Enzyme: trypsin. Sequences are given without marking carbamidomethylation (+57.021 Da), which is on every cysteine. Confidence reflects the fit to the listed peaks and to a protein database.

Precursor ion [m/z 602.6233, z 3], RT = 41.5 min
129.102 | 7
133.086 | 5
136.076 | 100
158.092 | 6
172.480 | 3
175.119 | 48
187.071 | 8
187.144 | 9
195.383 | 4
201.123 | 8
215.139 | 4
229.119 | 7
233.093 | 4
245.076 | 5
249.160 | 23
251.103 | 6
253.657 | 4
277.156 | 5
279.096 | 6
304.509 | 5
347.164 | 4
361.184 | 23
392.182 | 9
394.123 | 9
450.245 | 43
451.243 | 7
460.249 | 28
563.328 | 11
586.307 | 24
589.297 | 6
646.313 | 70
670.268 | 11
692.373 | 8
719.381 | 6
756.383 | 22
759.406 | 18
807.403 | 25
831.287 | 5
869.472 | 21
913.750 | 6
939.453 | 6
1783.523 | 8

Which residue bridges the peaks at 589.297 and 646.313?
The observed gap, 57.016, agrees with the residue mass of glycine (G), 57.021.

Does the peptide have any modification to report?
No, nothing to report.

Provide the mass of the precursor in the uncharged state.
The m/z less the proton mass (1.00728), all multiplied by 3, is 1804.848 Da.

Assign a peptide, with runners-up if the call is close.
LYDYDLYTLGEVADR
P(correct): 99%

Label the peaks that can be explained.
immonium Y at 136.076; y(1)-17 at 158.092; y(1) at 175.119; int. GE at 187.071; int. TL-28 at 187.144; int. TL at 215.139; a(2) at 249.160; int. YD-28 at 251.103; b(2) at 277.156; int. YD at 279.096; y(3) at 361.184; b(3) at 392.182; int. DYD at 394.123; y(4) at 460.249; y(5) at 589.297; y(6) at 646.313; b(5) at 670.268; y(7) at 759.406
Another precursor seems to contribute: VEEREILMDELGAFR, 3+, precursor 602.97. Ions: b(2) at 229.119; y(4) at 450.245; y(5) at 563.328; y(6) at 692.373; b(6) at 756.383; y(7) at 807.403; b(7) at 869.472